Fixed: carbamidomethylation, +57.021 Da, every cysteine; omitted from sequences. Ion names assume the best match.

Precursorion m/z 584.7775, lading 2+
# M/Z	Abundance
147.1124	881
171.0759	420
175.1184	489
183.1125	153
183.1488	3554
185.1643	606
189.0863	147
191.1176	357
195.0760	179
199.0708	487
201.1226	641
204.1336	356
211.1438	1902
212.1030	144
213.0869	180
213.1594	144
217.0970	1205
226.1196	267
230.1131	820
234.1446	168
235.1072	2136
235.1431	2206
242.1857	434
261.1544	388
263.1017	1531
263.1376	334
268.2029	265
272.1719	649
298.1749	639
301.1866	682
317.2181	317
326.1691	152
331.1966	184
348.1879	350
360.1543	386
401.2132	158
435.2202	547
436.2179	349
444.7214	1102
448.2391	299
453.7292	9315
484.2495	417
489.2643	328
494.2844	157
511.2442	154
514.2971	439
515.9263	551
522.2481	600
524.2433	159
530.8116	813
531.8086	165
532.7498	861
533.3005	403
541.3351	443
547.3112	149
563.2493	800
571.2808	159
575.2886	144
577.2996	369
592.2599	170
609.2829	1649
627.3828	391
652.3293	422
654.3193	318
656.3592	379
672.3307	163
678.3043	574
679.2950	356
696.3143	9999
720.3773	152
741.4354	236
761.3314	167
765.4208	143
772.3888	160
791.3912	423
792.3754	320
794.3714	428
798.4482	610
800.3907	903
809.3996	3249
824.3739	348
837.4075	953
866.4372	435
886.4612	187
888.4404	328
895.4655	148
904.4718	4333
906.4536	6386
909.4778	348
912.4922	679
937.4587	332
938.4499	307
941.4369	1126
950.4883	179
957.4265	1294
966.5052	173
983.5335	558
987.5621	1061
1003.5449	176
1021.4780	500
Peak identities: y1 +K at 147.1124 | y2 +N at 261.1544 | y3 +S at 348.1879 | y4 +S at 435.2202 | y5 +S at 522.2481 | y6 +S at 609.2829 | y7 +S at 696.3143 | y8 +L at 809.3996 | y9 +P at 906.4536 | y9++ at 453.7292 | y10 +D at 1021.4780 | y10++ at 511.2442 | b2 +FD at 263.1017 | b3 +P at 360.1543 | y6-NH3 at 592.2599 | y7-H2O at 678.3043 | y7-NH3 at 679.2950 | y8-H2O at 791.3912 | y8-NH3 at 792.3754 | y9-H2O at 888.4404 | y9-H2O++ at 444.7214 | a2 at 235.1072 | internal-LS-H2O at 183.1125 | internal-PL-CO at 183.1488 | internal-LS at 201.1226 | internal-PL at 211.1438 | internal-DP at 213.0869 | internal-PLS at 298.1749 | internal-DPL at 326.1691
Proposed peptide: FDPLSSSSSNK (99%)
Mods: none; Chemical formula: C49H77N13O20; Calculated monoisotopic mass: 1167.5408 Da; Precursor mass error: -0.3 ppm; Intensity explained: 58%; Cleavages seen: 10 of 10; Observed mass: 1167.540 Da; Order taken from the database: none

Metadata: Source species: Homo sapiens. The sample: strain: NB4; material: cells; medium: RPMI-1640; method: label-free nanoLC-MS/MS, Q Exactive, Top10 HCD. Dissociation method: HCD.